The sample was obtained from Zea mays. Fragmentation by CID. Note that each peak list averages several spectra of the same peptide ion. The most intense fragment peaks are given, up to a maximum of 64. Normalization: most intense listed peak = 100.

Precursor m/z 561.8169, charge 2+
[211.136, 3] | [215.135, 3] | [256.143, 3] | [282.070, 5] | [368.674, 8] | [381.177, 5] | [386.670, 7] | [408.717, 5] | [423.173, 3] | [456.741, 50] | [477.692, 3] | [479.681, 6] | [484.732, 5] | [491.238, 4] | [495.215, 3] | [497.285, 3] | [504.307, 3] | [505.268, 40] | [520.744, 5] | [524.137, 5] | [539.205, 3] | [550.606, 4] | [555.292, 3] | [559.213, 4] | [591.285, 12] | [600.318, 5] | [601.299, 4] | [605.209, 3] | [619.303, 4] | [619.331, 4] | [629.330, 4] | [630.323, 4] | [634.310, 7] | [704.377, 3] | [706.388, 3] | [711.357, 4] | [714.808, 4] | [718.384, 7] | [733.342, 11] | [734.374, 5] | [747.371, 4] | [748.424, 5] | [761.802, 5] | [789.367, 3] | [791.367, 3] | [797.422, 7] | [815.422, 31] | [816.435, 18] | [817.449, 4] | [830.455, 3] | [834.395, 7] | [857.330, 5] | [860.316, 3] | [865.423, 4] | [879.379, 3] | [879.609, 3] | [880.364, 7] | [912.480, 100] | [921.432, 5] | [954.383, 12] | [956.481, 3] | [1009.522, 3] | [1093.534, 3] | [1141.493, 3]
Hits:
#1 LPPPVTAGSAGR (confidence 90%)
Formula: C49H83N15O15
Intensity explained: 54%
Bond coverage: 5 of 11
Stretches of unproven order: T6-R12
Annotated peaks:
y(7)+: 619.303
y(8)+: 718.384
y(9)+: 815.422
y(10)+: 912.480
y(10)++: 456.741
y(11)+: 1009.522
y(11)++: 505.268
b(2)+: 211.136
b(5)+: 504.307
y(7)-H2O+: 601.299
y(9)-H2O+: 797.422
y(9)+ M+1: 816.435
y(9)+ M+2: 817.449